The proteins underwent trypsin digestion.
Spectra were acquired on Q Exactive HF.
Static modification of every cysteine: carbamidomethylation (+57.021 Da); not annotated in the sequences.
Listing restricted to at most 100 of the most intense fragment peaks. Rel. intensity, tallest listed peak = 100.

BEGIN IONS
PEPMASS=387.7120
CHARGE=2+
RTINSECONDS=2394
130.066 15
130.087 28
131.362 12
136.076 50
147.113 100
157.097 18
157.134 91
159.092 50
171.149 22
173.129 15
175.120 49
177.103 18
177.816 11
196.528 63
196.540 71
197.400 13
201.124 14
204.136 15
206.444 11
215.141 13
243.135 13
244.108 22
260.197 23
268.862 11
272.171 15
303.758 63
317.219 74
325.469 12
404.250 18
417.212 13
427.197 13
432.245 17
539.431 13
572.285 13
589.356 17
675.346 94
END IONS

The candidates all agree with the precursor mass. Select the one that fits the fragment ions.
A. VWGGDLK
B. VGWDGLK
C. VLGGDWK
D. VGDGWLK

Select B (VGWDGLK). Totals of matched b and y ions: 4 for A, 6 for B, 2 for C and 4 for D.

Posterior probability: 99%
Fragment annotation: y1-NH3 (130.087), y1 (147.113), b2 (157.097), immonium W (159.092), y2 (260.197), y3 (317.219), y4 (432.245), y6 (675.346)